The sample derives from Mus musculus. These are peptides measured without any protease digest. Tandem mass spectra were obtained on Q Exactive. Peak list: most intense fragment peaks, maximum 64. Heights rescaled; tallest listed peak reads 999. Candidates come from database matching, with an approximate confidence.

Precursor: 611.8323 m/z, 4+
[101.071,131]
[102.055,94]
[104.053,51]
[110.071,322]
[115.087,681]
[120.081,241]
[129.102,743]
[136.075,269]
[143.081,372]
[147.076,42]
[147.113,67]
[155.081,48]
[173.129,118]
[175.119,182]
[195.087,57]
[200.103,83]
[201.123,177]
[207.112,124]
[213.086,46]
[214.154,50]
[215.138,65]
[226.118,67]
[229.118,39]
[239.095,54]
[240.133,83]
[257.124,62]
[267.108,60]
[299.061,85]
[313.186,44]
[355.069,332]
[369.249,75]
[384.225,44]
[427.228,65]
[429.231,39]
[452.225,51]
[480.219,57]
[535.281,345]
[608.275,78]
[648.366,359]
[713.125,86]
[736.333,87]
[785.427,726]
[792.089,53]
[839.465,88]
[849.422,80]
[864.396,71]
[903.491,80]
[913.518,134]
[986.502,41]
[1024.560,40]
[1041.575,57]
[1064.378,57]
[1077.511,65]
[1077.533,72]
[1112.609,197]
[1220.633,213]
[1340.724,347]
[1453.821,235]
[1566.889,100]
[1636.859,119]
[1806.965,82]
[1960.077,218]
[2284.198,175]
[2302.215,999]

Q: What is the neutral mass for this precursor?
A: Evaluating 4 × (m/z − 1.00728) gives 2443.300 Da.

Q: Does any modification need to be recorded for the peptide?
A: No, nothing to report.

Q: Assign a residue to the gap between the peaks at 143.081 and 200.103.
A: The residue mass of glycine (G) is 57.021, which matches the gap of 57.022.

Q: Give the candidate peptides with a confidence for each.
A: AAGGVEHQQLLDLAQKHLSSVSR (99%)

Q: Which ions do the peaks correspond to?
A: 101.071 is imm Q | 102.055 is imm E | 110.071 is imm H | 115.087 is a2+ | 143.081 is b2+ | 173.129 is int LS-CO | 175.119 is y1+ | 200.103 is b3+ | 201.123 is int LS | 229.118 is int VE | 257.124 is b4+ | 267.108 is int EH | 313.186 is int LAQ | 535.281 is y5+ | 648.366 is y6+ | 785.427 is y7+ | 839.465 is y15-NH3++ | 903.491 is y16-NH3++ | 913.518 is y8+ | 1024.560 is y9-NH3+ | 1041.575 is y9+ | 1112.609 is y10+ | 1340.724 is y12+ | 1453.821 is y13+ | 1566.889 is y14+ | 1960.077 is y17+ | 2284.198 is y21-H2O+ | 2302.215 is y21+

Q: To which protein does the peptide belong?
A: Cytochrome b-c1 complex subunit 1, mitochondrial (Uqcrc1, Q9CZ13), residues 233 to 255.

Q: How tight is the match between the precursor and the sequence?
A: The theoretical m/z is 611.8306, which gives an error of +2.8 ppm.

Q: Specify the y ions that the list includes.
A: y1, y5, y6, y7, y8, y9, y10, y12, y13, y14, y17 and y21.

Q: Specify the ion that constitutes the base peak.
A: That peak, m/z 2302.215, is y21+: the last 21 residues (GGVEHQQLLDLAQKHLSSVSR), charge 1+.